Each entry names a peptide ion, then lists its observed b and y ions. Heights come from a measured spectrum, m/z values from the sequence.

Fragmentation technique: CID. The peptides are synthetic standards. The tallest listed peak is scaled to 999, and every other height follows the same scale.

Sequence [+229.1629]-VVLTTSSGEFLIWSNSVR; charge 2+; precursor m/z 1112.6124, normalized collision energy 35
329.239	310	b1
361.219	30	y3
428.307	839	b2
475.262	100	y4
541.391	769	b3
562.294	280	y5
642.439	559	b4
697.857	30	y12^2
743.486	300	b5
748.374	999	y6
830.518	290	b6
842.420	30	y15^2
861.458	509	y7
898.963	30	y16^2
917.551	220	b7
948.497	10	y17^2
974.572	519	b8
1121.610	480	y9
1250.683	619	b10
1307.674	689	y11
1363.767	749	b11
1394.706	609	y12
1476.851	719	b12
1481.738	869	y13
1582.786	789	y14
1662.930	130	b13
1683.834	979	y15
1749.962	40	b14
1796.918	779	y16
1864.005	20	b15
1895.986	659	y17
1951.037	30	b16

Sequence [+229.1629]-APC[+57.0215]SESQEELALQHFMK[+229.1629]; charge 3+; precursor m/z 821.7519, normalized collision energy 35
301.207	250	b1
376.276	562	y1
396.225	187	y4^2
507.316	624	y2
516.797	125	y6^2
558.291	187	b3
645.323	62	b4
654.385	999	y3
673.379	125	y9^2
737.900	62	y10^2
774.365	437	b5
791.444	999	y4
845.445	187	y12^2
861.397	187	b6
905.436	437	b14^2
919.502	375	y5
953.483	62	y14^2
978.970	250	b15^2
989.456	250	b7
1032.586	250	y6
1033.498	125	y15^2
1044.490	125	b16^2
1082.024	312	y16^2
1103.623	187	y7
1118.499	187	b8
1247.541	250	b9
1360.625	125	b10
1431.662	187	b11
1544.746	125	b12
1672.805	187	b13

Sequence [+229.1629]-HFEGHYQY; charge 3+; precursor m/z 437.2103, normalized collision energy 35
182.081	216	y1
184.118	20	b1^2
257.652	39	b2^2
310.140	39	y2
322.174	137	b3^2
334.145	39	y5^2
367.229	921	b1
419.214	784	b5^2
472.201	98	y7^2
473.203	59	y3
500.746	549	b6^2
564.775	999	b7^2
643.340	39	b3
667.283	39	y5
700.362	39	b4
837.421	20	b5

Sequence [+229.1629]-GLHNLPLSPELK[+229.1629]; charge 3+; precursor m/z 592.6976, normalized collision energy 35
269.171	50	b3^2
326.192	350	b4^2
358.231	290	y4^2
376.276	130	y1
382.734	480	b5^2
400.276	30	b2
401.747	90	y5^2
431.261	80	b6^2
487.803	300	b7^2
489.360	150	y2
506.816	999	y7^2
531.319	260	b8^2
537.335	70	b3
563.358	50	y8^2
579.845	10	b9^2
618.402	60	y3
620.379	20	y9^2
644.367	100	b10^2
651.378	50	b4
700.909	90	b11^2
715.455	699	y4
764.462	739	b5
802.487	270	y5
915.571	40	y6
974.598	30	b7
1012.624	200	y7
1061.630	80	b8

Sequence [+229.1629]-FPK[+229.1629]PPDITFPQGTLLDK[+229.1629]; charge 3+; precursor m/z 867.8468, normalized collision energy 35
359.239	10	y4^2
376.276	390	y1
377.239	240	b1
416.278	60	b3^2
474.291	10	b2
491.303	160	y2
550.829	200	y8^2
570.845	999	b6^2
604.387	200	y3
624.363	60	y9^2
627.387	180	b7^2
674.887	20	y10^2
677.910	430	b8^2
717.471	140	y4
751.445	829	b9^2
799.971	30	b10^2
818.518	90	y5
831.549	140	b3
837.469	60	y13^2
875.540	150	y6
885.996	60	y14^2
892.511	60	b12^2
928.602	20	b4
943.035	120	b13^2
999.577	120	b14^2
1003.599	40	y7
1056.119	110	b15^2
1064.625	30	y15^2
1100.651	689	y8
1113.151	599	y16^2
1113.632	290	b16^2
1140.682	70	b6
1247.720	80	y9
1253.766	40	b7
1348.767	60	y10
1354.813	60	b8
1461.851	210	y11
1501.882	150	b9
1770.984	40	y14